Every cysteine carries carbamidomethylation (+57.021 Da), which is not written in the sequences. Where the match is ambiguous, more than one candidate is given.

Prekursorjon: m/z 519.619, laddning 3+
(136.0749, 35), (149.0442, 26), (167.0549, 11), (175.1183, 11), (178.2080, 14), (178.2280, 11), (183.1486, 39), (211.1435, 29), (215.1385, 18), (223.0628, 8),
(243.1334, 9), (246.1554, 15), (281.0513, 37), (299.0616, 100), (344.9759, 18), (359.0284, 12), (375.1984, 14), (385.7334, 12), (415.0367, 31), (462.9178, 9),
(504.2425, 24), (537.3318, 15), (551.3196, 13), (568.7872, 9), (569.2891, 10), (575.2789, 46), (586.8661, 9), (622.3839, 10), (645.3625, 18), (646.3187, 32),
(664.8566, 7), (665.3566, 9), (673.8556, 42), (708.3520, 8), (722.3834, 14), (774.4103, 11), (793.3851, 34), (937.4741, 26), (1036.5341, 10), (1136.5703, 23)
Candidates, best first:
1. LPPITK[+114.0429]FAAEEAR (0.99)
Modifications: a diglycine remnant of ubiquitin on K6 | Molecular formula: C70H113N19O21 | Calculated monoisotopic mass: 1555.8358 Da | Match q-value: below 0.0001 | Taxon: Homo sapiens | Neutral mass: 1555.835 Da
Identified fragments:
  175.12 y1
  183.15 a2
  211.14 b2
  215.14 internal IT
  246.16 y2
  375.20 y3
  504.24 y4
  568.79 y9++
  569.29 y9++ M+1
  575.28 y5
  646.32 y6
  664.86 y11-H2O++
  665.36 y11-H2O++ M+1
  673.86 y11++
  722.38 y12++
  793.39 y7
  1136.57 y9

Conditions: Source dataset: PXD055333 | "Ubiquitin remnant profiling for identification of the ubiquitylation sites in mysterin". Sample from Homo sapiens. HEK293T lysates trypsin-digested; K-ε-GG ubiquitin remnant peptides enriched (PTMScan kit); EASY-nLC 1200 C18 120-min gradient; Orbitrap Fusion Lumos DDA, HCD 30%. Experimental condition: strain: HEK293T; material: cells; genotype: mysterin wild type overexpression; extract: K-ε-GG ubiquitin remnant peptide enrichment. The digest was prepared with trypsin. Recorded with HCD fragmentation (instrument: Orbitrap Fusion Lumos).